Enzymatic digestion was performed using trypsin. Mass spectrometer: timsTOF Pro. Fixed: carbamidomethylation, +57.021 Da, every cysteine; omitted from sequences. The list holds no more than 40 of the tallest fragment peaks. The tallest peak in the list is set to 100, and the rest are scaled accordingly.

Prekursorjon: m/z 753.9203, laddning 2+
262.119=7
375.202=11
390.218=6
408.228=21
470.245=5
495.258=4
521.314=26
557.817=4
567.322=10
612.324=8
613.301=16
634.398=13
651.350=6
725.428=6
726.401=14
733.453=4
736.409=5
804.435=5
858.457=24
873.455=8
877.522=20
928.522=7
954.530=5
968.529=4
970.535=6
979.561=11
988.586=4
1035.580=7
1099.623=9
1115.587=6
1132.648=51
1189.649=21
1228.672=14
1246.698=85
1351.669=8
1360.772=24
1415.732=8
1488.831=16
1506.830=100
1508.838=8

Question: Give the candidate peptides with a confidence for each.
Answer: FLGGPGTSGVLIFNK (high)

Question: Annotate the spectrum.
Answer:
262.119	internal-FN
375.202	b4
390.218	y3-H2O
408.228	y3
521.314	y4
557.817	y11-H2O(2+)
612.324	b7-H2O
634.398	y5
873.455	b10
877.522	y8
968.529	b11-H2O
1035.580	y10
1099.623	b12
1132.648	y11
1228.672	b13-H2O
1246.698	b13

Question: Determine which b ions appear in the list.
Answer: b4, b10, b12 and b13.